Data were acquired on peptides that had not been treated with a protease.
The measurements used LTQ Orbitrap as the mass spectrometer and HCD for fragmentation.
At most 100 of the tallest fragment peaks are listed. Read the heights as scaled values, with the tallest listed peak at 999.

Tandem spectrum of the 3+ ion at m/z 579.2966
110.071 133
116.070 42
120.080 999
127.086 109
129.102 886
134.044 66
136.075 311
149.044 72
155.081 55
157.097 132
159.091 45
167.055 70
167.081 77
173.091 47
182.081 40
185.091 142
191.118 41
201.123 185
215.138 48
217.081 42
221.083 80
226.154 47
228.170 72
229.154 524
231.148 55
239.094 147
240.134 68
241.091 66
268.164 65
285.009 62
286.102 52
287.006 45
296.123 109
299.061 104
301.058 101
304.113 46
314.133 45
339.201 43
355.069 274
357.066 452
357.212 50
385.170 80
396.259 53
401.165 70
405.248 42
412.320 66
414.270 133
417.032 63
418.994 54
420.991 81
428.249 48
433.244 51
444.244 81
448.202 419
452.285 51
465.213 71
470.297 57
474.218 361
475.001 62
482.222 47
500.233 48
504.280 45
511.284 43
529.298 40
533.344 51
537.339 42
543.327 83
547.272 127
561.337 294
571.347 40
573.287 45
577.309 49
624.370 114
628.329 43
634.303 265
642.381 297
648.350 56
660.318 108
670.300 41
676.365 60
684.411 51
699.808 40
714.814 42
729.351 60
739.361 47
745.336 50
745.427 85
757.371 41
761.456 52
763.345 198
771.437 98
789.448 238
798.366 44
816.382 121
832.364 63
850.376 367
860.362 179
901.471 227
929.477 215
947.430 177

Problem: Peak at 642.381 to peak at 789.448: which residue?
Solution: The match is phenylalanine (F): gap 147.067, residue mass 147.068.

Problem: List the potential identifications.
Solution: DIKLTAFPSESVKEGD (0.99)

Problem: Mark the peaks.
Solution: imm(F) 120.080 | y_4 448.202 | y_8 850.376 | y_9++ 474.218 | b_6 642.381 | y_6 634.303 | b_7 789.448 | y_7 763.345 | a_2 201.123 | y_9 947.430 | internal KLTA 414.270 | y_5 547.272 | b_6-H2O 624.370 | internal PSE-H2O 296.123 | b_7-H2O 771.437 | internal ESVK 444.244 | y_9-H2O++ 465.213 | internal PSES 401.165 | y_1 134.044 | y_8-H2O 832.364 | b_4 470.297 | a_7 761.456 | internal SES-H2O 286.102 | b_4-H2O 452.285 | internal LTAF 433.244 | b_3 357.212 | y_7-H2O 745.336 | internal PSESV 500.233 | internal SES 304.113 | p-H2O+++ 573.287 | internal PSE 314.133 | b_3-H2O 339.201 | internal PSESVK 628.329 | b_5 571.347